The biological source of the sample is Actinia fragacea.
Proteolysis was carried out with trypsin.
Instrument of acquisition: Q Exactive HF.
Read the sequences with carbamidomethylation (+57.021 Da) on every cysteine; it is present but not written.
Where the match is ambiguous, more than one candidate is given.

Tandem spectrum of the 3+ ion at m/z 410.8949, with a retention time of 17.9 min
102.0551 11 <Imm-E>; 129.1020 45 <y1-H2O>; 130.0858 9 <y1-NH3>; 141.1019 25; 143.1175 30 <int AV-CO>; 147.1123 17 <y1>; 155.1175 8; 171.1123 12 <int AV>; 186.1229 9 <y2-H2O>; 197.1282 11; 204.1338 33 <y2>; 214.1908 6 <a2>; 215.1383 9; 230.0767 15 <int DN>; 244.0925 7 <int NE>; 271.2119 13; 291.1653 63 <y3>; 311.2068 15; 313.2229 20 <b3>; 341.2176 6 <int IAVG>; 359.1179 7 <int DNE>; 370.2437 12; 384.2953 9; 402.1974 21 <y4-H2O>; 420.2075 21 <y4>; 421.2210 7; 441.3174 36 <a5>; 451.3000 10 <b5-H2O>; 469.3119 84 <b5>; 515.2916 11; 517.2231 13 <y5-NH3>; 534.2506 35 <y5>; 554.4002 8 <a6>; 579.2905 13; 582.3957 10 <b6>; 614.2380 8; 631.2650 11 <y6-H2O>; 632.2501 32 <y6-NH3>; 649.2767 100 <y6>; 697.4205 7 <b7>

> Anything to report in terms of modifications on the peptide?
No.

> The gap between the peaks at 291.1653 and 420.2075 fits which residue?
A gap of 129.0422 fits glutamate (E), residue mass 129.0426.

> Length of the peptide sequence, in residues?
Residue count: 12.

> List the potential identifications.
KIAVGIDNESGK [98%]